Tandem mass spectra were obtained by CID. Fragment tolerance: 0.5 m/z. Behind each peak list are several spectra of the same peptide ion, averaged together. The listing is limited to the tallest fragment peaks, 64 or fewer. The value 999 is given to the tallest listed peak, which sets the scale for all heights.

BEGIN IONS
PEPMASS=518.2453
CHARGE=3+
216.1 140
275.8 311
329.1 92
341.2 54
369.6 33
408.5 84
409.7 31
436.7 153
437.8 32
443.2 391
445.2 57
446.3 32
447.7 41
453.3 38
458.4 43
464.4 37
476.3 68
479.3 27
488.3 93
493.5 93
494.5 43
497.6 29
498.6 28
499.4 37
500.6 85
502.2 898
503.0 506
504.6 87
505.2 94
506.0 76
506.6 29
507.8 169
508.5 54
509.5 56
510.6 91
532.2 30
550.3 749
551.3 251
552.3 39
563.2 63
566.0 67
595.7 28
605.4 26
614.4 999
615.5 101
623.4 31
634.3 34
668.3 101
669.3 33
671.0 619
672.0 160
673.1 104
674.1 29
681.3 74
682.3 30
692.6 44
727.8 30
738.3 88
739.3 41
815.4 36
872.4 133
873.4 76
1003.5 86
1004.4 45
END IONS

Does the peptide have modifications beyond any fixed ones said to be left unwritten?
Negative.

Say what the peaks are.
502.2 -> b9++, 550.3 -> y4, 443.2 -> y7++, 275.8 -> y4++, 551.3 -> y4 13C, 507.8 -> y8++, 436.7 -> b8++, 872.4 -> b8, 668.3 -> b6, 493.5 -> b9-H2O++, 738.3 -> y6, 1003.5 -> b9, 408.5 -> b7++, 873.4 -> b8 13C, 681.3 -> y5, 341.2 -> y5++, 1004.4 -> b9 13C, 739.3 -> y6 13C, 453.3 -> y3, 815.4 -> b7, 669.3 -> b6 13C, 369.6 -> y6++, 682.3 -> y5 13C, 532.2 -> y4-H2O

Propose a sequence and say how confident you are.
RGLPDEFGMPYDR [0.99]

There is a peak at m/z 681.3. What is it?
m/z: 681.3 | Ion: y5 | Description: the last 5 residues (MPYDR), charge 1+

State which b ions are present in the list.
b6, b7, b8 and b9.